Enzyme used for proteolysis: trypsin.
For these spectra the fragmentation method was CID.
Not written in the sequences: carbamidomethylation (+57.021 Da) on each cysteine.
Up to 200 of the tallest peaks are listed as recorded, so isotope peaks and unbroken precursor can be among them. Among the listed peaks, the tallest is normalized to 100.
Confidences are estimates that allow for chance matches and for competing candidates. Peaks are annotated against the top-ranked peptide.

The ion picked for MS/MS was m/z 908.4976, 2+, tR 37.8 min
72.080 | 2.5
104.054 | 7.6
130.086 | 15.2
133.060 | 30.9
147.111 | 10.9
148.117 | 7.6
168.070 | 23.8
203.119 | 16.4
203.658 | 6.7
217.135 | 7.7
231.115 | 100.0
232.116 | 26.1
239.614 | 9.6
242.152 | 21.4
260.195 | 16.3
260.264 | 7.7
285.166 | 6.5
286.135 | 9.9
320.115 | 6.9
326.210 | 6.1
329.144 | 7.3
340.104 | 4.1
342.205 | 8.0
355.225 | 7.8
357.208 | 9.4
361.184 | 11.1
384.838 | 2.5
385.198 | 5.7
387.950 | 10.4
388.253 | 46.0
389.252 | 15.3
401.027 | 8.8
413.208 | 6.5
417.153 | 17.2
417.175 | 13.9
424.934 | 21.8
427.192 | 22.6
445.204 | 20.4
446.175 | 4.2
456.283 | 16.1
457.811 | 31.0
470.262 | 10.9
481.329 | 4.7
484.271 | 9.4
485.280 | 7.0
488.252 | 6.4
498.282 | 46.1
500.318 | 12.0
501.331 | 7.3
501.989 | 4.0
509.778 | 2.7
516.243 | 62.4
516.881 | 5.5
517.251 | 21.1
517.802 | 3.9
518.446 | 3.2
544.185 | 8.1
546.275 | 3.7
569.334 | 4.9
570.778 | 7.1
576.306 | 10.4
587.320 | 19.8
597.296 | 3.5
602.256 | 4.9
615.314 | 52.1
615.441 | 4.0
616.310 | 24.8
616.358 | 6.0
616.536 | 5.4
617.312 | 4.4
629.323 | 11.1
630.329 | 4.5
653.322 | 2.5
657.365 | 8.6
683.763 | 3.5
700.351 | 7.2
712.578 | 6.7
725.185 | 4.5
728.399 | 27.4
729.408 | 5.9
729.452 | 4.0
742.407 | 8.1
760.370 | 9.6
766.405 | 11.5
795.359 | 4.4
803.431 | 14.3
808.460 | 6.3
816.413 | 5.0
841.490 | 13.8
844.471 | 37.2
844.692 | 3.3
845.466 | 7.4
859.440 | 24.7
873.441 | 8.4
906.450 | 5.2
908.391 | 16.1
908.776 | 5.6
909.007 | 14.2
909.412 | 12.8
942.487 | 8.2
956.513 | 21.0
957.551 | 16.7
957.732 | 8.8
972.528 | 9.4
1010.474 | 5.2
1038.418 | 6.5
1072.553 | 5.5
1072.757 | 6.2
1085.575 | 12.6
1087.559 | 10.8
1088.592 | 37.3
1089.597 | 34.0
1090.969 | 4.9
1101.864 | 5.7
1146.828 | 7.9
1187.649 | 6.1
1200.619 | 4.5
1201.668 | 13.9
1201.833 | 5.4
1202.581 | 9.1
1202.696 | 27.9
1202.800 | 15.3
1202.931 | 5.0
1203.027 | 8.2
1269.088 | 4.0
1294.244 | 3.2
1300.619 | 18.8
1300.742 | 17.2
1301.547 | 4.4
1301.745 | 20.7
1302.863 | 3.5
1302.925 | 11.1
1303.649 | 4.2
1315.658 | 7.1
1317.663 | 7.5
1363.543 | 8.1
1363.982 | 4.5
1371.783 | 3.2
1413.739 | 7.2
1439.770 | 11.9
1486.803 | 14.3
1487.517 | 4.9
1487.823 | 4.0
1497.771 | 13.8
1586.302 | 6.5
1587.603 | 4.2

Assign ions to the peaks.
ion	m/z
y1 +K	147.111
y2 +L	260.195
y3 +Q	388.253
y4 +L	501.331
y6 +DL	729.452
y7 +D	844.471
y8 +L	957.551
y9 +M	1088.592
y10 +I	1201.668
y11 +V	1300.742
y12 +A	1371.783
y13 +D	1486.803
b2 +MV	231.115
b4 +VD	445.204
b5 +A	516.243
b6 +V	615.314
b7 +I	728.399
b8 +M	859.440
b9 +L	972.528
b10 +D	1087.559
b11 +D	1202.581
b12 +L	1315.658
y1-NH3	130.086
b4-H2O	427.192
b6-H2O	597.296
a2	203.119
a5	488.252
a6	587.320
int VDA	286.135
imm V	72.080
imm M	104.054
b5 iso1	517.251
b7 iso1	729.408
y9 iso1	1089.597
y11 iso1	1301.745

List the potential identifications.
MVVDAVIMLDDLLQLK (99%)

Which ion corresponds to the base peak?
Peak m/z 231.115 -> b2: the first 2 residues (MV), charge 1+.